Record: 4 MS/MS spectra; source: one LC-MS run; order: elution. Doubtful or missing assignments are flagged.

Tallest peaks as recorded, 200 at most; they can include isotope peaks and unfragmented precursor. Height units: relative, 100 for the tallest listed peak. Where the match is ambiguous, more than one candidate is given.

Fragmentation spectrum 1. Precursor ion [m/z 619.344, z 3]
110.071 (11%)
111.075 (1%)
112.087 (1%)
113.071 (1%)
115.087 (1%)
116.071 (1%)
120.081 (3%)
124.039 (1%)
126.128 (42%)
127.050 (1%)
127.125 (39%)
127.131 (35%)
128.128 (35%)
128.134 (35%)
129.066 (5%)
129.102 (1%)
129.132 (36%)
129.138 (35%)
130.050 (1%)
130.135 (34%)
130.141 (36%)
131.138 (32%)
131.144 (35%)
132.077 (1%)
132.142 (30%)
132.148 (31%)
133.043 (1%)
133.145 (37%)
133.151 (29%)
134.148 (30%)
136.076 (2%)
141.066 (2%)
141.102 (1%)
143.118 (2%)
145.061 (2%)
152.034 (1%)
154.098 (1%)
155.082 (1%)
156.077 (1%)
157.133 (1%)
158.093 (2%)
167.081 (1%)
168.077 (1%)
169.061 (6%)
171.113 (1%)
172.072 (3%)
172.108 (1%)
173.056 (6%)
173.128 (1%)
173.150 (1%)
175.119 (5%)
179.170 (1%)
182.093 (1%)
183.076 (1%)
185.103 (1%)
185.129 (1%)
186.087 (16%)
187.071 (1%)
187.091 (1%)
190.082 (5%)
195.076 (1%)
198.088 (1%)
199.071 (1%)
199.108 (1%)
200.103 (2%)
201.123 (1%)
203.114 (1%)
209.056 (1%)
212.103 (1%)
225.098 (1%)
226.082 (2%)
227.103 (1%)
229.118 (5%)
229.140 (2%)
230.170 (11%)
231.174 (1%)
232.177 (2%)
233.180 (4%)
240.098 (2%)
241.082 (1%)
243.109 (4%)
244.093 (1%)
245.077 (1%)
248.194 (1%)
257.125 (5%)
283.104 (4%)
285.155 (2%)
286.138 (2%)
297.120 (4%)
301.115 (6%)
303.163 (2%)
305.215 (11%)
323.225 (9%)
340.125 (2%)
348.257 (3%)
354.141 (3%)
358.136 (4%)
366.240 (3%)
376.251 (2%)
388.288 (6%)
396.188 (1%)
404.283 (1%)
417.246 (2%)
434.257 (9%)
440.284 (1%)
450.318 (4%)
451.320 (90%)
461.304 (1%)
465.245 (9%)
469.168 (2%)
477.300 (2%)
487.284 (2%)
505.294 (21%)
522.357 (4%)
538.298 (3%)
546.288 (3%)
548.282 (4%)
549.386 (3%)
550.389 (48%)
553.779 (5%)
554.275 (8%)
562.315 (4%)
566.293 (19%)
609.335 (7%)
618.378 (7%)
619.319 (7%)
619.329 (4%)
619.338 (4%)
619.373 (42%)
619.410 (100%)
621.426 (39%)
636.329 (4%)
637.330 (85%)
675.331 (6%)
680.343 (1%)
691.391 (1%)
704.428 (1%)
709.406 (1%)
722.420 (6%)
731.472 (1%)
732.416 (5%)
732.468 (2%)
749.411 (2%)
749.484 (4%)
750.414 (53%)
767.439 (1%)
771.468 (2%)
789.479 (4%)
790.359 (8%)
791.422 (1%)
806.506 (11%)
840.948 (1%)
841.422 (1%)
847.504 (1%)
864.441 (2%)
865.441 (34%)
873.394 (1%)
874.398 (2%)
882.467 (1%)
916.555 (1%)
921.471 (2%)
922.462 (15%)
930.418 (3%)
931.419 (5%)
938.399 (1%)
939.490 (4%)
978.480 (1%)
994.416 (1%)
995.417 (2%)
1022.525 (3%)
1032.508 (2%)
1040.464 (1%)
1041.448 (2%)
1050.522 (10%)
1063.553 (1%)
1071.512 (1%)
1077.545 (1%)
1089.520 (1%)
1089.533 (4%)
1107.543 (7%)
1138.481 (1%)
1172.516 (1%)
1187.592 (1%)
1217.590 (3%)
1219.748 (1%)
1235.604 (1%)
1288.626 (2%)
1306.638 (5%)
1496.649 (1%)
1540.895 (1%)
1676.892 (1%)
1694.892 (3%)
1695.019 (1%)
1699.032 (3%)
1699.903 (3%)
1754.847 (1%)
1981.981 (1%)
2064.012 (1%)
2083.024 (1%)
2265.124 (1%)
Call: [TMTpro]-C[Carbamidomethyl]TAIN[Deamidated]GQGQAVK[TMTpro]
Probability correct: 99%
Labelled peaks: tag reporter = 126.128, tag reporter = 127.125, tag reporter = 127.131, tag reporter = 128.128, tag reporter = 128.134, tag reporter = 129.132, tag reporter = 129.138, tag reporter = 130.135, tag reporter = 130.141, tag reporter = 131.138, tag reporter = 131.144, tag reporter = 132.142, tag reporter = 132.148, immonium C(cam) = 133.043, tag reporter = 133.145, tag reporter = 133.151, tag reporter = 134.148, int. AV-CO = 143.118, int. N[Deamidated]G-CO = 145.061, int. AI-CO = 157.133, int. GQ-CO = 158.093, int. AV = 171.113, int. QA-CO = 172.108, int. N[Deamidated]G = 173.056, int. AI = 185.129, int. GQ = 186.087, int. GQ iso1 = 187.091, int. QA = 200.103, int. IN[Deamidated]-CO = 201.123, int. IN[Deamidated] = 229.118, int. GQG = 243.109, int. GQA = 257.125, int. IN[Deamidated]G = 286.138, int. N[Deamidated]GQ = 301.115, cleaved tag = 305.215, int. N[Deamidated]GQG = 358.136, y1 = 451.320, b1 = 465.245, a2 = 538.298, b2-H2O = 548.282, y2 = 550.389, b2 = 566.293, a3 = 609.335, y3 = 621.426, b3 = 637.330, a4 = 722.420, y4-H2O = 731.472, y4 = 749.484, b4 = 750.414, y5-NH3 = 789.479, y5 = 806.506, b5 = 865.441, b6 = 922.462, a7 = 1022.525, b7-H2O = 1032.508, b7 = 1050.522, b8-H2O = 1089.533, b8 = 1107.543, b9-H2O = 1217.590, b9 = 1235.604, b10-H2O = 1288.626, b10 = 1306.638

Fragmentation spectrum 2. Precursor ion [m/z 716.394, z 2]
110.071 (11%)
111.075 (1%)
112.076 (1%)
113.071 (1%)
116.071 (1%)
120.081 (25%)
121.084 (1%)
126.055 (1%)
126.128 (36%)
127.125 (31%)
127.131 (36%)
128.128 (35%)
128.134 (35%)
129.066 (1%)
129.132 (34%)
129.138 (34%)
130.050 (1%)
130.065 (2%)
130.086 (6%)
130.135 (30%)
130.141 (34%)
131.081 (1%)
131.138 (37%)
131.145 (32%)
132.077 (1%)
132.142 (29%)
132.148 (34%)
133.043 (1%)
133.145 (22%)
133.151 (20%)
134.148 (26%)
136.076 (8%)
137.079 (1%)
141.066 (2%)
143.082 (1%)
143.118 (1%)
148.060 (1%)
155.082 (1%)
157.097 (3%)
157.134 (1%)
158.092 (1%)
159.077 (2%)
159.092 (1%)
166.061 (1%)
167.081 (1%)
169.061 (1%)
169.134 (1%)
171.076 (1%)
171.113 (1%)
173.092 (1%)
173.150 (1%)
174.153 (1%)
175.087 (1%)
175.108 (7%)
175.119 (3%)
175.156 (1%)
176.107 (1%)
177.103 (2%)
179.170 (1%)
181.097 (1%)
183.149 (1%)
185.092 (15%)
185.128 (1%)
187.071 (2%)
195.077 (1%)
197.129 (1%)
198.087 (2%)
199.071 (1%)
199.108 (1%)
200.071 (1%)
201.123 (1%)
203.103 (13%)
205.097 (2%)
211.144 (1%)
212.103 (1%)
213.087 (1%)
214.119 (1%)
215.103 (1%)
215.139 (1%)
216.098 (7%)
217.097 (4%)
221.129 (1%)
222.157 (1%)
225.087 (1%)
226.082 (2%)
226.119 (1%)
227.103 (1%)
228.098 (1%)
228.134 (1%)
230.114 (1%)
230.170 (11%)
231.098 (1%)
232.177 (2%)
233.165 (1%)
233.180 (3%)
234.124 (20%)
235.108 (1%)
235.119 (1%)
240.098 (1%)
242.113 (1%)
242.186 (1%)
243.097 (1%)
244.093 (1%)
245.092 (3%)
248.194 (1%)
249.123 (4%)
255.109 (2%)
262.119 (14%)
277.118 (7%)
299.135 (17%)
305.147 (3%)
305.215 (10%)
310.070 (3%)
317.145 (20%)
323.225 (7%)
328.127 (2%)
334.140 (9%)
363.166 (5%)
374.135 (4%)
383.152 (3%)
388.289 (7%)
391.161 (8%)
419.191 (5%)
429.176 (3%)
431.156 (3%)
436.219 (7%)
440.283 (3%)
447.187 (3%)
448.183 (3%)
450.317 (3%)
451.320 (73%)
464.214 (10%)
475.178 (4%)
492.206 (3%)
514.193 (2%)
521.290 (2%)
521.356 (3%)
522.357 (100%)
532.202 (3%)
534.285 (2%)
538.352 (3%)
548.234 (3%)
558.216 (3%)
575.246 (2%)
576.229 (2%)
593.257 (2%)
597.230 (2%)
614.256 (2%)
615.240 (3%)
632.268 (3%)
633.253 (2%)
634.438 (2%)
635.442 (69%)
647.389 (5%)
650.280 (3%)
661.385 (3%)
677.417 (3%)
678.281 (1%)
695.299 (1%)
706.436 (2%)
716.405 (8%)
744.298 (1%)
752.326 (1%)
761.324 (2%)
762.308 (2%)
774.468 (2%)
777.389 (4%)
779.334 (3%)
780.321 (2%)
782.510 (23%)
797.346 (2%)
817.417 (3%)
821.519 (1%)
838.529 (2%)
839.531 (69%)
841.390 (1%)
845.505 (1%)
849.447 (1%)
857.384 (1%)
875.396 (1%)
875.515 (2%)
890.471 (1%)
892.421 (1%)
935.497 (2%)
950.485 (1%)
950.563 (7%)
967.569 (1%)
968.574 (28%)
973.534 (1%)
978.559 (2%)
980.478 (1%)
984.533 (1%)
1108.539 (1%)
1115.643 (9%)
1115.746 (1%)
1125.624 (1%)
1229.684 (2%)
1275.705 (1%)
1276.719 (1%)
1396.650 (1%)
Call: TTNFEGFLAK[TMTpro]
Probability correct: 99%
Labelled peaks: immonium F = 120.081, immonium F iso1 = 121.084, tag reporter = 126.128, tag reporter = 127.125, tag reporter = 127.131, tag reporter = 128.128, tag reporter = 128.134, tag reporter = 129.132, tag reporter = 129.138, tag reporter = 130.135, tag reporter = 130.141, tag reporter = 131.138, tag reporter = 131.145, tag reporter = 132.142, tag reporter = 132.148, tag reporter = 133.145, tag reporter = 133.151, tag reporter = 134.148, int. LA-CO = 157.134, int. EG-CO = 159.077, int. EG-H2O = 169.061, a2 = 175.108, int. GF-CO = 177.103, b2-H2O = 185.092, int. LA = 185.128, int. EG = 187.071, int. TN-H2O = 198.087, b2 = 203.103, int. GF = 205.097, int. TN = 216.098, int. NF-CO = 234.124, int. FE-CO = 249.123, int. NF = 262.119, int. FE = 277.118, b3-H2O = 299.135, cleaved tag = 305.215, b3 = 317.145, int. FEG = 334.140, int. TNF = 363.166, int. NFE = 391.161, a4 = 436.219, b4-NH3 = 447.187, int. NFEG = 448.183, y1 = 451.320, b4 = 464.214, int. TNFE = 492.206, y2 = 522.357, b5-H2O = 575.246, b5-NH3 = 576.229, b5 = 593.257, b6-H2O = 632.268, b6-NH3 = 633.253, y3 = 635.442, b6 = 650.280, b7-H2O = 779.334, b7-NH3 = 780.321, y4 = 782.510, b7 = 797.346, y5 = 839.531, b8-H2O = 892.421, y6-H2O = 950.563, y6 = 968.574, y7 = 1115.643, y8 = 1229.684

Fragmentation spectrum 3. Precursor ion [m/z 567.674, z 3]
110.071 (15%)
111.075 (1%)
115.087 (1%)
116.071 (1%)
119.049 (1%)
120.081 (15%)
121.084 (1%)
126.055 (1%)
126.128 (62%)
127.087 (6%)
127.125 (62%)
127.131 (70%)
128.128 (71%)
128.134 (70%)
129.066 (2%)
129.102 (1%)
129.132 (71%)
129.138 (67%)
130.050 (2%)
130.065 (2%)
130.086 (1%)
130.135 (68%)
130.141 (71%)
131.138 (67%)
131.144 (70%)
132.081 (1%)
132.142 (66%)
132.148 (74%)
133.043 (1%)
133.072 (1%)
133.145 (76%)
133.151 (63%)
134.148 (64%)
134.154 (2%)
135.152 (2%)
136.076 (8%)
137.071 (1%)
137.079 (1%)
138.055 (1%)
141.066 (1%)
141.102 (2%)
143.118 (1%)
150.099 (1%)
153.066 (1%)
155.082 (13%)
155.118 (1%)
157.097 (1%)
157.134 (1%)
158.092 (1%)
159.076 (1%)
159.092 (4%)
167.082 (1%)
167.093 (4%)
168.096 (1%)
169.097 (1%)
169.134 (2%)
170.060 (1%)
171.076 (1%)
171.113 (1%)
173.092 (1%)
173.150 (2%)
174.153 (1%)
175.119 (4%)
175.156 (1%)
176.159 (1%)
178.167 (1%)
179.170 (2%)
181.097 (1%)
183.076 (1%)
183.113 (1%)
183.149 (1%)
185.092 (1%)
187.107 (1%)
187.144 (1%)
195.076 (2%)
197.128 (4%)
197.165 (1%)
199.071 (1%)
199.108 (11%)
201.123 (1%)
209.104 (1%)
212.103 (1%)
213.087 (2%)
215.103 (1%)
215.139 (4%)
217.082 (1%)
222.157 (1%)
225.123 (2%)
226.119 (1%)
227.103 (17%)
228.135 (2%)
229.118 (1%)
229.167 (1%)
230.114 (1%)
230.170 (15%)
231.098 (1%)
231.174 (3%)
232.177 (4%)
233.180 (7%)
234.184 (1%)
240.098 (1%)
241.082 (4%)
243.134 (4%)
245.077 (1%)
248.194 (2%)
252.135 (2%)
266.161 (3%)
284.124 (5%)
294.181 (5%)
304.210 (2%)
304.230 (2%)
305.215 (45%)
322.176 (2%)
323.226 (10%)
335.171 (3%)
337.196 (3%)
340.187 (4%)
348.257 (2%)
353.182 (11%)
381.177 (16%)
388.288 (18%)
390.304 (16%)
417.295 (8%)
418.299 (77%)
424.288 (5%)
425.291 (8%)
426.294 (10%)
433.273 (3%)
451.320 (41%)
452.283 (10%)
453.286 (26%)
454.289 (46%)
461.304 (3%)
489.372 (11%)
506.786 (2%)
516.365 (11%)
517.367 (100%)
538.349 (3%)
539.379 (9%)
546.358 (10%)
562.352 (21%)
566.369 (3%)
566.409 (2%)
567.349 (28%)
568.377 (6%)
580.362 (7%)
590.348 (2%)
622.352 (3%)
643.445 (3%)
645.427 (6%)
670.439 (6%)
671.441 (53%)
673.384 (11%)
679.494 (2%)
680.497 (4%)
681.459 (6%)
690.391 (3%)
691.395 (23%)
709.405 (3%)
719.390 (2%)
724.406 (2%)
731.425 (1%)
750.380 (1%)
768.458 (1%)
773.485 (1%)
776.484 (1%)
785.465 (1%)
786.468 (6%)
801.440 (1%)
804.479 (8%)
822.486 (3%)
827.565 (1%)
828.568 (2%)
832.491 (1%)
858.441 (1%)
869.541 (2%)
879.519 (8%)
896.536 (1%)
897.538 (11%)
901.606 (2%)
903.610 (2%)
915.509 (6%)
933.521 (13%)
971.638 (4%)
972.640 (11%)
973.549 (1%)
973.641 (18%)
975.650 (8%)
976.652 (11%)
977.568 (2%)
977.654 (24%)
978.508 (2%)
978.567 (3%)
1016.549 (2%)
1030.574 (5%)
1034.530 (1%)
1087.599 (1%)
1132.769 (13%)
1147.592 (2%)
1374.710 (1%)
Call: unknown

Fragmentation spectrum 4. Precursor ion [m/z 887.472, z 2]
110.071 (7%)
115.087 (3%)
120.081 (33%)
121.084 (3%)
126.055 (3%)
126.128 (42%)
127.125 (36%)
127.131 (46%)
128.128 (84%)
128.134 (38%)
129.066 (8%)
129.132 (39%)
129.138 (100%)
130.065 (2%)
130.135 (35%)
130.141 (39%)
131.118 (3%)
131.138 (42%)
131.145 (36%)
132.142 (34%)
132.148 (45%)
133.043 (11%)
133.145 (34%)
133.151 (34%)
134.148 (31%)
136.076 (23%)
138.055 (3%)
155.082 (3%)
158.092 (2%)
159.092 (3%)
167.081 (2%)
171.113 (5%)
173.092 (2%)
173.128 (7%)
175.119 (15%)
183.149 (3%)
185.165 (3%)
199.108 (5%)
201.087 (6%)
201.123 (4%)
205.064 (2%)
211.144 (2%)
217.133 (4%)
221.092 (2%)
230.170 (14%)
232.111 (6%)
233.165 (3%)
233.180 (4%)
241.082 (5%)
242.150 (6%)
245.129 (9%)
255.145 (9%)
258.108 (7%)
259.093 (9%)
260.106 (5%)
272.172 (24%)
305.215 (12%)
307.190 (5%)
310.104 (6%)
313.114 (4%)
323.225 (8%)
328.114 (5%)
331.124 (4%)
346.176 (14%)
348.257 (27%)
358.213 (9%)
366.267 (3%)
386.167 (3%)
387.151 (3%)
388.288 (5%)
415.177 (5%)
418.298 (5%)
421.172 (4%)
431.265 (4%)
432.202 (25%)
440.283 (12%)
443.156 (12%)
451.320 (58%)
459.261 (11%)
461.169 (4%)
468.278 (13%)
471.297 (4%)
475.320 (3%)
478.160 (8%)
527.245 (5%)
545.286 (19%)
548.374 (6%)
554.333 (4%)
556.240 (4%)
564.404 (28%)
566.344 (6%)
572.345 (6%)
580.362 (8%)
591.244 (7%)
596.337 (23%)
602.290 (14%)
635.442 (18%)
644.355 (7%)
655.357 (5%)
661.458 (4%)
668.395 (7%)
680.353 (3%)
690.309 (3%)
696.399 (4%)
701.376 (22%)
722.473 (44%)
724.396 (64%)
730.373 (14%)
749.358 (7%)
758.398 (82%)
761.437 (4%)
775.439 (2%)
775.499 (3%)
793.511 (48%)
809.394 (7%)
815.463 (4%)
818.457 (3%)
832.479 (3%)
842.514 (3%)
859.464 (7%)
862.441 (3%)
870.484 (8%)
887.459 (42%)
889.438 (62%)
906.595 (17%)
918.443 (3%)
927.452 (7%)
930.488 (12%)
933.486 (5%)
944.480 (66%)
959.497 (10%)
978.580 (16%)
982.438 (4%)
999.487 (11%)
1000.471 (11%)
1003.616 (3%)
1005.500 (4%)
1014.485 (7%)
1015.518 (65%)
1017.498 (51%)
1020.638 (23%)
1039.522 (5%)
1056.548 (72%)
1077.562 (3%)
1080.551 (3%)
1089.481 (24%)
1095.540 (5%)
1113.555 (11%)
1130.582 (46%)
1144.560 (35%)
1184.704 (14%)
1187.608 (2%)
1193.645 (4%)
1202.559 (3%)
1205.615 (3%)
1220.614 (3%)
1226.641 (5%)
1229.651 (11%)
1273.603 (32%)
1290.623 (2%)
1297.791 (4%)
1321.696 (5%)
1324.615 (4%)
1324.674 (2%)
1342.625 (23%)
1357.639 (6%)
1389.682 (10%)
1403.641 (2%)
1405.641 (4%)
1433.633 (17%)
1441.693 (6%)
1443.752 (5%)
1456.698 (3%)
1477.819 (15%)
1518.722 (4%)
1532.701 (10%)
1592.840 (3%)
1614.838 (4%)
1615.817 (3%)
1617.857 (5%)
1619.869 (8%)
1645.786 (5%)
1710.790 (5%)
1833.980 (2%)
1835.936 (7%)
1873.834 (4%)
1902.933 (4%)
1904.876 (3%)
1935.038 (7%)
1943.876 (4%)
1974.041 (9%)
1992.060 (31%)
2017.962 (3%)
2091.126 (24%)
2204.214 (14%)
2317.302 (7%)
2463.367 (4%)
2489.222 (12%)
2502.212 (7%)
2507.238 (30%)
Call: DASGM[Oxidation]LYNLASAIK[TMTpro]
Probability correct: 99%
Labelled peaks: tag reporter = 126.128, tag reporter = 127.125, tag reporter = 127.131, tag reporter = 128.128, tag reporter = 128.134, tag reporter = 129.132, tag reporter = 129.138, tag reporter = 130.135, tag reporter = 130.141, tag reporter = 131.138, tag reporter = 131.145, tag reporter = 132.142, tag reporter = 132.148, tag reporter = 133.145, tag reporter = 133.151, tag reporter = 134.148, immonium Y = 136.076, cleaved tag = 305.215, b4-H2O = 313.114, b4 = 331.124, y1 = 451.320, b5 = 478.160, b6-CH4SO = 527.245, y2 = 564.404, b6 = 591.244, y3 = 635.442, b7-CH4SO = 690.309, y4 = 722.473, y5-H2O = 775.499, y5 = 793.511, y6 = 906.595, y7-NH3 = 1003.616, y7 = 1020.638

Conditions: The sample was sourced from Rattus norvegicus. Sample details: material: hippocampus; time: young adult (8 weeks old at start); tmt mix: ethanol gavage and water gavage rats; fraction: 1. Enzyme used for proteolysis: trypsin. Instrument of acquisition: Q Exactive HF.